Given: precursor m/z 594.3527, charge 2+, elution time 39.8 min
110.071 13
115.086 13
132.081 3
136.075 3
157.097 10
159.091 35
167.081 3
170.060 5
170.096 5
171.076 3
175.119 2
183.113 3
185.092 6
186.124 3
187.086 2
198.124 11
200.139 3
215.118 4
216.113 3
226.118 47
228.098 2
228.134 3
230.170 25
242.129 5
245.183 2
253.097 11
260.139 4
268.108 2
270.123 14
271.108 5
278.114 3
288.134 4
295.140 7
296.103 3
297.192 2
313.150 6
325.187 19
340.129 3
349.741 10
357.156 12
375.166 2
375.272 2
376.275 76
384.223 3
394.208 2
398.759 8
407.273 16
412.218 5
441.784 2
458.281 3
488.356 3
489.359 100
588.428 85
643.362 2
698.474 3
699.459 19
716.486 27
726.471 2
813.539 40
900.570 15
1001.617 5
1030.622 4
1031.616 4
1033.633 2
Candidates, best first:
1. WTSPQVIK(+229.16) (99%)
Formula: C53[13C]4H91N12[15N]O14
Share of listed intensity explained: 82%
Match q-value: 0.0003
Interpreted peaks: {"157.097": "int(SP-CO)", "159.091": "imm W", "167.081": "int(SP-H2O)", "185.092": "int(SP)", "198.124": "int(PQ-CO)", "200.139": "int(QV-CO)", "226.118": "int(PQ)", "228.134": "int(QV)", "230.170": "cleaved tag", "260.139": "a2", "270.123": "b2-H2O", "288.134": "b2", "295.140": "int(SPQ-H2O)", "313.150": "int(SPQ)", "325.187": "int(PQV)", "357.156": "b3-H2O", "375.166": "b3", "376.275": "y1", "398.759": "y5-NH3++", "407.273": "y5++", "412.218": "int(SPQV)", "441.784": "y6-H2O++", "489.359": "y2", "588.428": "y3", "698.474": "y4-H2O", "699.459": "y4-NH3", "716.486": "y4", "813.539": "y5", "900.570": "y6", "1001.617": "y7"}

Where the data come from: The biological source of the sample is Mus musculus. Enzyme used for proteolysis: trypsin. Note that the data were acquired on Orbitrap Exploris 240 with HCD fragmentation.